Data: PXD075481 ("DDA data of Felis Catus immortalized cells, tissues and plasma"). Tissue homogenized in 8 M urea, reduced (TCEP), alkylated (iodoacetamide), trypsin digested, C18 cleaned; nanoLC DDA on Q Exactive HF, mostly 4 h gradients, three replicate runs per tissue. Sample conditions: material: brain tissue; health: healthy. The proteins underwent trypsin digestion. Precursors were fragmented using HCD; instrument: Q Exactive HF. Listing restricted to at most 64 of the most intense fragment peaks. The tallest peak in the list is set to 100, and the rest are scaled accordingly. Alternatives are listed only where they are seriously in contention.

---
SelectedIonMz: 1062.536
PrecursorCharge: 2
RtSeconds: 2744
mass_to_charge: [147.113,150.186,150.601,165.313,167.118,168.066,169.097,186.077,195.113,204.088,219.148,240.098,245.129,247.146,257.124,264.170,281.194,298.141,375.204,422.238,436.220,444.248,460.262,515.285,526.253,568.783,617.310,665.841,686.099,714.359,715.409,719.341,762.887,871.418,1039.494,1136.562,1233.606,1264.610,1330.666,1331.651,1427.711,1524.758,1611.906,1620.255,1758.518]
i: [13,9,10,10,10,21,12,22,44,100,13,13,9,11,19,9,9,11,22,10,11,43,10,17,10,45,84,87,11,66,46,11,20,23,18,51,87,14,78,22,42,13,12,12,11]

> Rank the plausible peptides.
VFQQPPPPPPPAPSGDAPAEK
Posterior probability: 99%

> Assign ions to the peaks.
| m/z | ion |
|---|---|
| 1233.606 | y13 |
| 665.841 | y14^2 |
| 617.310 | y13^2 |
| 1330.666 | y14 |
| 714.359 | y15^2 |
| 1136.562 | y12 |
| 568.783 | y12^2 |
| 195.113 | PP internal |
| 444.248 | y4 |
| 1427.711 | y15 |
| 871.418 | y9 |
| 375.204 | b3 |
| 762.887 | y16^2 |
| 257.124 | QQ internal |
| 1039.494 | y11 |
| 515.285 | y5 |
| 1524.758 | y16 |
| 147.113 | y1 |
| 219.148 | a2 |
| 169.097 | PA internal |
| 247.146 | b2 |
| 298.141 | PAE internal |
| 167.118 | PP-28 internal |